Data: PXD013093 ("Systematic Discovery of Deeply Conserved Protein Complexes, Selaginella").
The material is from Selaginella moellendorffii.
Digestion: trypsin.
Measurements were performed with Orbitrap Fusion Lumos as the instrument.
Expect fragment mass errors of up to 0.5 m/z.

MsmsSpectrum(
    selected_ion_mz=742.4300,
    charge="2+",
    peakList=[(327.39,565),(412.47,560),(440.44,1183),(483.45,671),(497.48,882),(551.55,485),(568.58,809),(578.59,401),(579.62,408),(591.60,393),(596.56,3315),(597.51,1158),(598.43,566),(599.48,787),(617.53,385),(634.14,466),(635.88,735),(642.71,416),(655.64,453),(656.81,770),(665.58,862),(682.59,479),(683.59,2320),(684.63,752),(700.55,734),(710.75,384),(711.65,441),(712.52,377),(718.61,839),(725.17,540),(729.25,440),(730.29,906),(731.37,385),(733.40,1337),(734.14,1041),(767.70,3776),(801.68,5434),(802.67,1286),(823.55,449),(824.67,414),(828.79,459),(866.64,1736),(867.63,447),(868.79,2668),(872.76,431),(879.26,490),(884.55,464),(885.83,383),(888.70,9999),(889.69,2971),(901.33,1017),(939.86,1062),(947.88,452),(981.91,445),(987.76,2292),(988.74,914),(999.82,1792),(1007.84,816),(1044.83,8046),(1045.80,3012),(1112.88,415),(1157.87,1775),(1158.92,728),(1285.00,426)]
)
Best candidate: AAALLGVSPITDVTR
P(correct): 99%
Alternatives: -
Elemental formula: C65H114N18O21
Monoisotopic mass: 1482.8406 Da
Explained intensity: 63%
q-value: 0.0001
Peak labels: 888.70 y8; 1044.83 y10; 801.68 y7; 596.56 b7; 1045.80 y10 13C; 889.69 y8 13C; 683.59 b8; 987.76 y9; 1157.87 y11; 733.40 precursor-H2O^2; 802.67 y7 13C; 440.44 b5; 597.51 b7 13C; 988.74 y9 13C; 497.48 b6; 665.58 b8-H2O; 568.58 a7; 684.63 b8 13C; 1158.92 y11 13C; 327.39 b4; 412.47 a5; 655.64 a8; 578.59 b7-H2O; 591.60 y5